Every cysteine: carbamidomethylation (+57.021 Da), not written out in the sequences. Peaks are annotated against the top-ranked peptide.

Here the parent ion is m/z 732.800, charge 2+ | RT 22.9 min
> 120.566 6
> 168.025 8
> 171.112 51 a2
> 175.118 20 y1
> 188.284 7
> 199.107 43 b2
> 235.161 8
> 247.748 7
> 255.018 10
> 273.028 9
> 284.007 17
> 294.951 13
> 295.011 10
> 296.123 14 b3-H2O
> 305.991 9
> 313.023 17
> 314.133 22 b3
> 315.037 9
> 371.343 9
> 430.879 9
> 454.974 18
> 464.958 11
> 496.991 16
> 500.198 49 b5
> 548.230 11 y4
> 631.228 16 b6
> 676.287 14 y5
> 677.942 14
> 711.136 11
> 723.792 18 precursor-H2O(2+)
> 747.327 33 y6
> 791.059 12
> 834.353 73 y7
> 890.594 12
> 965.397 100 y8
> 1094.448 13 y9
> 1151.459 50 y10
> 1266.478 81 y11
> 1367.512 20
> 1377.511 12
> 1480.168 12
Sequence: PTDGEMSAQEEDR
Est. probability: 0.99
Formula: C56H89N17O27S
Calculated mass: 1463.5835 Da
Observed mass: 1463.585 Da
Order not shown by the fragments: P1-T2, E10-D12

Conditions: Material from Homo sapiens was analysed. Fragmentation technique: HCD.